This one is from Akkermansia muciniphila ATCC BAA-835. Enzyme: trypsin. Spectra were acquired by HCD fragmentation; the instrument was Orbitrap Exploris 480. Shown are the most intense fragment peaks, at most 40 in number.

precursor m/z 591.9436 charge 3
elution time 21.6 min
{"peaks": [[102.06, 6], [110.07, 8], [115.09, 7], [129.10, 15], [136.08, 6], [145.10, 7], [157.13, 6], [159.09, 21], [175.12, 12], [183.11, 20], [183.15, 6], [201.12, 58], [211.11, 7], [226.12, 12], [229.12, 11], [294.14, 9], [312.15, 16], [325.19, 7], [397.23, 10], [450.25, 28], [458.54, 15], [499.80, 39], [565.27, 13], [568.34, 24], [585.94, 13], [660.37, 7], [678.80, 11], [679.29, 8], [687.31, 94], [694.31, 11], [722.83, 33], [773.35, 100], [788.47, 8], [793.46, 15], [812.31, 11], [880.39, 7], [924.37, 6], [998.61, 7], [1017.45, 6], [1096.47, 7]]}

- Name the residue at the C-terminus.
  Residue: arginine (R).

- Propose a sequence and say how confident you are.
  EVTAPCRHWEDGAFR - 0.99

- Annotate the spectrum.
  y13++ 773.35
y11++ 687.31
a2 201.12
y12++ 722.83
y4 450.25
immonium W 159.09
b3-H2O 312.15
parent-H2O+++ 585.94
y5 565.27
y1 175.12
b2 229.12
y11-NH3++ 678.80
y6 694.31
immonium H 110.07
y7 880.39
b2-H2O 211.11
a1 102.06
y8 1017.45